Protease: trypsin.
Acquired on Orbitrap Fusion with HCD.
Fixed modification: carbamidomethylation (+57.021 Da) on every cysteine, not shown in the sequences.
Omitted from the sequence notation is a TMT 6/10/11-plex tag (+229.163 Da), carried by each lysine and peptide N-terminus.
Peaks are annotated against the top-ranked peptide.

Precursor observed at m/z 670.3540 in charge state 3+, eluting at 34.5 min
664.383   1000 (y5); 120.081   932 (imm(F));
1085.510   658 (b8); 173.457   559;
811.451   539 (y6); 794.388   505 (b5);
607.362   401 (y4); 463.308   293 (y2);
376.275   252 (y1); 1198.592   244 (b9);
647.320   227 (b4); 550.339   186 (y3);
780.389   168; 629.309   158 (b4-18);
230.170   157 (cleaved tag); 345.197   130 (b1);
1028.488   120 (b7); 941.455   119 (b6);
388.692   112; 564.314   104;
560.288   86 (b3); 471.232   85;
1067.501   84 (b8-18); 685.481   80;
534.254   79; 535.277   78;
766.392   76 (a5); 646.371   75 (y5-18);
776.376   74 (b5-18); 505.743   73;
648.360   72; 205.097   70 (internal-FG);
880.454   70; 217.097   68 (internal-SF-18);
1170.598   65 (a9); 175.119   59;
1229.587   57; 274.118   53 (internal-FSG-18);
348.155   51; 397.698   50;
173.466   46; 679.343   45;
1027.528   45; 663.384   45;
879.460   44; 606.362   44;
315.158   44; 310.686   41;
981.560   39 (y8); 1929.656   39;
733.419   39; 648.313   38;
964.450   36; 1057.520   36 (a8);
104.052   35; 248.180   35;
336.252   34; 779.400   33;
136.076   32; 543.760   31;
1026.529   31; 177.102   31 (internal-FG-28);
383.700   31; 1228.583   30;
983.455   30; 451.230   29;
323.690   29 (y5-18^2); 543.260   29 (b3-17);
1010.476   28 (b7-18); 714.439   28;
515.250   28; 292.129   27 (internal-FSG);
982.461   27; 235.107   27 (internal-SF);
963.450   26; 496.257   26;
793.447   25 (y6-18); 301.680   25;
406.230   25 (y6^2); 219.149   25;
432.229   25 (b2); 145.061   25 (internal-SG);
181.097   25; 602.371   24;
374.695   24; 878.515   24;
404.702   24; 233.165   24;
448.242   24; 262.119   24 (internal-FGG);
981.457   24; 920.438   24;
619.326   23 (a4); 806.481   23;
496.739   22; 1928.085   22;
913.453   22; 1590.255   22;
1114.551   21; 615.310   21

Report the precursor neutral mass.
Neutral mass = 3 × (m/z − 1.00728) = 2008.040 Da.

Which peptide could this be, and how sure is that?
N(+0.98)SQSFFSGLFGGSSK
Assignment confidence: 0.99